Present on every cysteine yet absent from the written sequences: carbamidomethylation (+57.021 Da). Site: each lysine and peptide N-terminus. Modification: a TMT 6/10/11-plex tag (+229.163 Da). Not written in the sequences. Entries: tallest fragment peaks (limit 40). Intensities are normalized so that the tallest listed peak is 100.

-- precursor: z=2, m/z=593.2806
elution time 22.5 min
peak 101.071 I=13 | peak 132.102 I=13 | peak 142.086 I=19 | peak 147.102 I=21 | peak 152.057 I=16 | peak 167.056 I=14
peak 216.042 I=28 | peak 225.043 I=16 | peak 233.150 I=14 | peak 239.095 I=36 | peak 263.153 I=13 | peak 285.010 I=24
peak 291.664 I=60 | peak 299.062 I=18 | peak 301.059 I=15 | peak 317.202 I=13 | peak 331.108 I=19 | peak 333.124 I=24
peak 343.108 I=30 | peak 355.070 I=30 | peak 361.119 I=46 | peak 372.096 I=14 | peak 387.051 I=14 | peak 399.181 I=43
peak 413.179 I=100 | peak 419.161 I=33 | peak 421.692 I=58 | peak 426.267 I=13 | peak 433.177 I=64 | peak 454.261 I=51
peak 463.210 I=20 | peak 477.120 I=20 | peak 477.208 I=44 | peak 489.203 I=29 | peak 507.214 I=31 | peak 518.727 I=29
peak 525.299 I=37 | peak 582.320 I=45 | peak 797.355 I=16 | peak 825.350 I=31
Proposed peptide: SHAGY[Phospho]QTI [99%]
Elemental formula: C46[13C]4H78N12[15N]O18P | Calculated mass: 1184.5430 Da | Explained intensity: 44% | Bonds covered: 7 of 7 | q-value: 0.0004 | Species: Homo sapiens | Measured neutral mass: 1184.547 Da | Stretches of unproven order: none
Explained peaks:
| m/z | ion |
|---|---|
| 132.102 | y1 +I |
| 233.150 | y2 +T |
| 317.202 | b1 +S |
| 454.261 | b2 +H |
| 525.299 | b3 +A |
| 582.320 | b4 +G |
| 291.664 | b4++ |
| 825.350 | b5 +Y[Phospho] |
| 413.179 | b5++ |
| 477.208 | b6++ +Q |
| 518.727 | b7-H2O++ |
| 426.267 | a2 |
| 797.355 | a5 |
| 372.096 | int AGY[Phospho] |
| 101.071 | Q immonium |
| 216.042 | Y(ph) immonium |

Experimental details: The sample comes from Homo sapiens. Conditions of this sample: strain: patient-derived xenograft line GBM22; material: glioblastoma xenograft tumour tissue; health: glioblastoma; method: TMT10plex labelling. Cleaved with trypsin. Precursors were fragmented using HCD.